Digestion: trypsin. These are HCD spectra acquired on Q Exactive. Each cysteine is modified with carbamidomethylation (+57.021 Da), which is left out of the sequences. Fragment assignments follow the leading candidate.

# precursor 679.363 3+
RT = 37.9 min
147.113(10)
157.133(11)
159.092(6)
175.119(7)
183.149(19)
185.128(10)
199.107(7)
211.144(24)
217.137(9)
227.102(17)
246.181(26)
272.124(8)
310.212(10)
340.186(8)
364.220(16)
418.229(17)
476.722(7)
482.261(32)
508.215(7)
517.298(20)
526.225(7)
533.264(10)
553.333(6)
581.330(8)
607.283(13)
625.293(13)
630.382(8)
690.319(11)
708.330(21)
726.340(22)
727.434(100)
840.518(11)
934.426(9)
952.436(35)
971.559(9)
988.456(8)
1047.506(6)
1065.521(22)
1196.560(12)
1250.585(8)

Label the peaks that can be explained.
727.434 (y(7)), 952.436 (b(9)), 482.261 (PLVGD internal), 246.181 (y(2)), 211.144 (IP internal), 726.340 (b(7)), 1065.521 (b(10)), 708.330 (b(7)-H2O), 517.298 (y(5)), 183.149 (IP-CO internal), 227.102 (PE internal), 418.229 (y(4)), 364.220 (y(7)^2+), 625.293 (b(6)), 607.283 (b(6)-H2O), 1196.560 (b(11)), 840.518 (y(8)), 147.113 (y(1)), 533.264 (b(10)^2+), 310.212 (PLV internal), 934.426 (b(9)-H2O), 971.559 (y(9)), 630.382 (y(6)), 272.124 (VGD internal), 340.186 (PEI internal), 581.330 (PLVGDV internal), 526.225 (b(5)), 476.722 (b(9)^2+), 508.215 (b(5)-H2O), 199.107 (TP internal), 1047.506 (b(10)-H2O)

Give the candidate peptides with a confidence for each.
ETGHTVTPEIMIPLVGDVK, high, 99%